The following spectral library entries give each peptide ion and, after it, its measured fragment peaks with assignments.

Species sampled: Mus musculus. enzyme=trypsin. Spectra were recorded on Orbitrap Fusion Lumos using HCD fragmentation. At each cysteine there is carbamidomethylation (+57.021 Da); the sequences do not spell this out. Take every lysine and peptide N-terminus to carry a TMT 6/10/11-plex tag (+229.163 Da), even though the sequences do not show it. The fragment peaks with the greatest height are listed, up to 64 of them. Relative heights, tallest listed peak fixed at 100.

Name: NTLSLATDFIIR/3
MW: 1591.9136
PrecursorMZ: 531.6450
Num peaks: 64
120.081 12 Imm-F
135.629 5
136.075 6
136.676 5
159.326 5
173.128 10 internal-LS-CO
173.149 5
175.119 22 y_1
176.159 7
178.305 17
178.311 21
184.096 7
201.123 9 internal-LS
217.081 7 internal-TD
221.345 5
223.731 5
230.170 42 tag ion
233.164 7
247.128 15
248.181 6
249.348 7
270.108 7 internal-ATD-H2O
271.176 14 y_2-NH3
288.118 7 internal-ATD
288.202 22 y_2
309.420 5
314.187 11
343.254 11
344.213 18 b_1
346.176 7
354.955 6
364.150 12 internal-TDF
367.661 6
376.276 13
401.234 8
401.287 17 y_3
417.266 21 a_2
418.251 25
430.287 8
434.705 6
445.261 97 b_2
490.321 13
503.338 8
504.754 7
529.317 7
548.356 68 y_4
558.345 37 b_3
589.321 6
596.646 7
617.380 8 a_4
627.366 85 b_4-H2O
645.377 100 b_4
663.381 41 y_5
703.434 23
740.451 9 b_5-H2O
758.462 27 b_5
764.430 46 y_6
817.456 21 y_7-H2O
829.498 10 b_6
835.466 42 y_7
871.027 6
948.548 8 y_8
1017.572 7 y_9-H2O
1035.580 9 y_9
Reliability: firm

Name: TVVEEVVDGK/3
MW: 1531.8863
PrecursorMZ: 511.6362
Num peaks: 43
102.055 2 Imm-E
169.097 1
171.149 3 internal-VV-CO
178.306 1
183.112 1
187.108 2 internal-VD-CO
199.144 1 internal-VV
201.123 3 internal-VE-CO
215.102 3 internal-VD
229.118 2 internal-VE
230.170 14 tag ion
241.082 4 internal-EE-H2O
248.181 1
259.092 5 internal-EE
303.222 1 a_1
331.217 8 b_1
376.275 9 y_1
402.290 3 a_2
412.276 1 b_2-H2O
430.286 23 b_2
433.297 62 y_2
475.344 2
501.359 3 a_3
529.354 30 b_3
530.313 5 y_3-H2O
547.320 2
548.323 78 y_3
558.308 1
629.379 2 y_4-H2O
630.403 5 a_4
647.392 26 y_4
657.397 1
658.396 54 b_4
741.433 1
746.461 2 y_5
759.444 18 a_5
769.428 2 b_5-H2O
786.435 3
787.439 100 b_5
840.502 1
858.512 4 a_6
868.494 1 b_6-H2O
886.507 20 b_6
Reliability: firm

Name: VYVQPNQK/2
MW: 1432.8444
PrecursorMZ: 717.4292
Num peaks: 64
117.230 3
136.054 3
138.311 3
146.597 3
149.646 3
149.656 5
149.666 9
149.674 13
149.676 14
149.684 10
149.693 6
149.703 4
149.739 3
151.016 3
158.628 3
173.149 4
175.118 4
175.156 5
178.305 5
178.311 6
185.092 4
188.160 6
198.185 3
215.139 3
229.167 4
230.161 4
230.170 100 tag ion
243.109 4 internal-NQ
248.180 6
252.517 3
252.875 3
301.243 25 a_1
315.259 9
329.238 26 b_1
343.254 9
360.199 3
376.275 25 y_1
464.307 5 a_2
492.301 37 b_2
504.335 9 y_2
515.339 4
550.339 7
554.244 5
589.307 4
591.370 20 b_3
618.379 6 y_3
649.410 4
675.595 3
691.433 7 a_4
706.431 9
715.430 58 y_4
719.428 16 b_4
819.514 8
826.463 10 y_5-NH3
843.493 7 y_5
942.555 6 y_6
997.749 4
1105.621 9 y_7
1228.384 4
1259.695 5
1275.714 5
1276.728 7
1278.732 13
1287.802 4
Reliability: firm

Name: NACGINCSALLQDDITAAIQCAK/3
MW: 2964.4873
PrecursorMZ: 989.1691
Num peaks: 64
136.076 7
175.119 8
178.305 22
178.311 18
185.128 9 internal-AL
188.159 8
197.128 8
199.180 8
225.123 9
227.066 9
230.170 100 tag ion
242.150 21 internal-LQ
244.166 9
248.180 15
253.093 17
271.151 7
301.096 11
301.244 9
313.244 9
341.109 13
344.102 7
344.213 8 b_1
357.176 8 internal-LQD
359.119 19 internal-QDD
373.196 18
376.275 66 y_1
415.250 18 b_2
426.198 9
427.183 11
430.218 8
447.311 52 y_2
476.307 8
510.233 14
547.344 11
566.568 7
575.279 36 b_3
580.261 9
607.343 71 y_3
632.302 92 b_4
717.391 46 y_4-H2O
718.377 24 y_4-NH3
735.402 49 y_4
745.385 77 b_5
784.309 9
833.434 8
848.487 25 y_5
857.810 8
859.429 49 b_6
919.522 26 y_6
957.214 8
991.460 15 a_7
1015.481 8
1019.461 15 b_7
1078.500 9 a_8
1088.484 10 b_8-H2O
1091.605 13 y_8
1106.492 29 b_8
1149.532 12 a_9
1159.519 13 b_9-H2O
1160.516 14 b_9-H2O isotope
1177.528 44 b_9
1290.612 22 b_10
1291.615 31 b_10 isotope
1404.697 13
Reliability: firm

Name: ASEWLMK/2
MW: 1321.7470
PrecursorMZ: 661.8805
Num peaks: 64
120.081 3
136.076 3
159.092 4 Imm-W
166.086 4
175.156 4
178.308 6
188.159 6
199.107 9
227.102 14
230.170 100 tag ion
246.076 6
248.180 7
263.102 5
273.212 14 a_1
280.129 7
301.207 21 b_1
301.243 17
329.238 25
341.145 8
342.129 11
360.244 4 a_2
376.275 57 y_1
388.239 8 b_2
461.237 3
464.307 4
489.286 11 a_3
491.302 7
492.301 23
497.291 14
507.316 21 y_2
517.281 32 b_3
518.258 10
529.319 7
561.301 7
589.295 14
604.387 6
605.385 11
620.399 15 y_3
675.343 4
675.374 7
676.346 9
692.381 5
703.341 50
704.341 53
718.429 14
788.432 7
789.430 11
806.480 11 y_4
816.445 26 b_5
817.424 16
820.438 4
831.513 8
891.477 5
935.523 5 y_5
947.476 9 b_6
947.548 8
965.488 4
994.575 16
1022.554 11 y_6
1093.575 7
1164.617 5
1165.627 18
1165.683 8
1167.623 22
Reliability: firm

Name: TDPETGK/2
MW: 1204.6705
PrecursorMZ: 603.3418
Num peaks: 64
147.113 2
173.149 2
175.119 4
175.156 2
176.160 4
178.309 5
186.152 2
187.144 7
188.159 3
215.139 1
230.161 1
230.170 49 tag ion
248.180 2
287.191 3
303.223 7 a_1
331.218 13 b_1
343.254 2
349.227 1
359.212 3
374.259 7
376.275 11 y_1
402.218 2
428.233 4 b_2-H2O
433.297 13 y_2
446.244 97 b_2
458.281 1
460.251 1
461.254 1
490.319 2
534.344 20 y_3
581.329 5
594.339 4 p-H2O²⁺
605.322 3
644.345 3 a_4
645.376 1 y_4-H2O
663.387 6 y_4
672.340 9 b_4
679.359 1
701.364 1
716.367 1
716.413 2
724.420 1
731.412 2
742.428 4 y_5-H2O
745.389 2 a_5
760.439 100 y_5
773.386 3 b_5
790.365 2
791.368 4
830.409 3 b_6
848.419 7
860.455 2
875.466 8 y_6
960.452 3
976.514 7
989.494 2
991.489 4
1029.536 1
1030.531 3
1032.544 2
1033.540 3
1047.551 18
1048.551 30
1050.561 21
Reliability: firm